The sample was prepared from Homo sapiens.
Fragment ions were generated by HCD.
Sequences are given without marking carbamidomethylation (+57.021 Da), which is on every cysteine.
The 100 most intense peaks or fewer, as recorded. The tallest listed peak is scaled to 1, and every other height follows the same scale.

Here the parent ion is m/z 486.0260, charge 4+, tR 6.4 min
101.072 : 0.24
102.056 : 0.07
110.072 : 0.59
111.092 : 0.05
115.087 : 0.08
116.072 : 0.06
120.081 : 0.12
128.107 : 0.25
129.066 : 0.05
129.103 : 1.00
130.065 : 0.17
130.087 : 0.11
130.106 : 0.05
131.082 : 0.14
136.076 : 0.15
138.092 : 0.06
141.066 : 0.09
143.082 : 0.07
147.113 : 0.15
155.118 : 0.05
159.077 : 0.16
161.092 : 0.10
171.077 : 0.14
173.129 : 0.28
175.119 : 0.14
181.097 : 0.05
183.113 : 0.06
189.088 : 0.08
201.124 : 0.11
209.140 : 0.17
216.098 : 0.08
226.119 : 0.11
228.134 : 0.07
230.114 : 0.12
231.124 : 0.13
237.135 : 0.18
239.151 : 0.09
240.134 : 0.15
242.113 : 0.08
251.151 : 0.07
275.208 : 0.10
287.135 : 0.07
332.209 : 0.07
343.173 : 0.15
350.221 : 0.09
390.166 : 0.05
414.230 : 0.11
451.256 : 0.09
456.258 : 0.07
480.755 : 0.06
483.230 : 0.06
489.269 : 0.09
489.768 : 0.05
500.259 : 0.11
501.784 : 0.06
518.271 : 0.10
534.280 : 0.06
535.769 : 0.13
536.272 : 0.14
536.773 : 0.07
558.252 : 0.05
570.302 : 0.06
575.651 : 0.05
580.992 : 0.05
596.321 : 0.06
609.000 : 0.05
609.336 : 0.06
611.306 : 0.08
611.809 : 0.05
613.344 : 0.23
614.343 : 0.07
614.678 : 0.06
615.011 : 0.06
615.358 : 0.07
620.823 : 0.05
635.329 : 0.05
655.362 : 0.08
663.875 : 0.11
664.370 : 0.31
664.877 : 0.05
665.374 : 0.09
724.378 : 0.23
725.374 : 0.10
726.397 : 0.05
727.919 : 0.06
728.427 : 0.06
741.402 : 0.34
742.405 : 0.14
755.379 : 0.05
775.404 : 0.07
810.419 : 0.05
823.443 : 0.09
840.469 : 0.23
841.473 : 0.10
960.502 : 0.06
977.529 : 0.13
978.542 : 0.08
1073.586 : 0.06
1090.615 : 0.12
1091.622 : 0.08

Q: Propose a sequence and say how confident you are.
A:
  VTSAQKHVLHVQLNRPN [very high, 99%]

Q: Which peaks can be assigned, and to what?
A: immonium Q at 101.07, immonium H at 110.07, a2 at 173.13, b2-H2O at 183.11, b2 at 201.12, y2 at 230.11, internal SAQ at 287.14, internal HVL at 350.22, y8-NH3 2+ at 480.76, y4-NH3 at 483.23, y8 2+ at 489.27, y8 2+ isotope at 489.77, y4 at 500.26, y15 3+ at 580.99, y5-NH3 at 596.32, y5 at 613.34, y5 isotope at 614.34, y11-NH3 2+ at 655.36, y11 2+ at 663.88, y6-NH3 at 724.38, y12 2+ at 727.92, y12 2+ isotope at 728.43, y6 at 741.40, y6 isotope at 742.41, y7-NH3 at 823.44, y7 at 840.47, y7 isotope at 841.47, y8-NH3 at 960.50, y8 at 977.53, y9-NH3 at 1073.59, y9 at 1090.62, y9 isotope at 1091.62

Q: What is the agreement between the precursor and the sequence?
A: The calculated value is m/z 486.0249, and the resulting error is +2.3 ppm.

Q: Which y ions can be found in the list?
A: y2, y4, y5, y6, y7, y8, y9, y11, y12 and y15.

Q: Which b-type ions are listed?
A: b2.